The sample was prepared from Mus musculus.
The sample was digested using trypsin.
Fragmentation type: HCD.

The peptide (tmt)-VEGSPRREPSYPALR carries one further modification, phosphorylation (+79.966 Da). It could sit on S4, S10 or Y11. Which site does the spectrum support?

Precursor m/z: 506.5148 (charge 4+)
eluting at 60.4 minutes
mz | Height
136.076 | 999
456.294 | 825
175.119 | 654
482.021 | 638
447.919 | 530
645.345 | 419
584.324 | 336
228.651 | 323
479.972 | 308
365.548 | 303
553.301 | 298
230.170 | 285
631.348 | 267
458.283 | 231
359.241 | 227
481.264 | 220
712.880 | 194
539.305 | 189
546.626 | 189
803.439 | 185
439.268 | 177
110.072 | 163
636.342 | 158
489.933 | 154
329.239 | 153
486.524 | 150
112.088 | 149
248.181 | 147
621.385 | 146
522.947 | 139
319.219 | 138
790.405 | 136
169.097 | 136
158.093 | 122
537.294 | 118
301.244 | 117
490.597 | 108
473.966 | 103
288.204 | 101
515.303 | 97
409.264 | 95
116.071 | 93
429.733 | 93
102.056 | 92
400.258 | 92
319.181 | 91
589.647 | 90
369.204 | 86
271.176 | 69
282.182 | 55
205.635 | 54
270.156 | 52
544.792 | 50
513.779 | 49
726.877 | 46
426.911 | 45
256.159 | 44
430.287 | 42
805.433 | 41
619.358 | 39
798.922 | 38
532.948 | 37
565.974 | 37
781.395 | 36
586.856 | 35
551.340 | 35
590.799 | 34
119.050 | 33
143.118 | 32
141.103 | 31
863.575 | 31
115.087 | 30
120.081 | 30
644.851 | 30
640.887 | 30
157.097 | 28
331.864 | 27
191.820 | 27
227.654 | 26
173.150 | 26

Result: site S4, (tmt)-VEGS(ph)PRREPSYPALR. Modification at S4 explains y11^3 at 447.919, y9^2 at 544.792 and y7 at 803.439; modification at S10 does not. It is S4, and not Y11, that fits y11^3 at 447.919, y9^2 at 544.792 and y7 at 803.439.

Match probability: 98%
Assignments: 102.06 Imm-E | 112.09 Imm-R-17 | 136.08 Imm-Y | 141.10 int PA-28 | 158.09 y1-17 | 169.10 int PA | 175.12 y1 | 228.65 y4^2 | 230.17 tag ion | 271.18 y2-17 | 282.18 int PAL | 288.20 y2 | 301.24 a1 | 329.24 b1 | 359.24 y3 | 430.29 a2 | 439.27 y4-17 | 447.92 y11^3 | 456.29 y4 | 458.28 b2 | 482.02 precursor-98^4 | 515.30 b3 | 539.31 int PRRE | 544.79 y9^2 | 584.32 b4-98 | 619.36 y5 | 798.92 y14-98^2 | 803.44 y7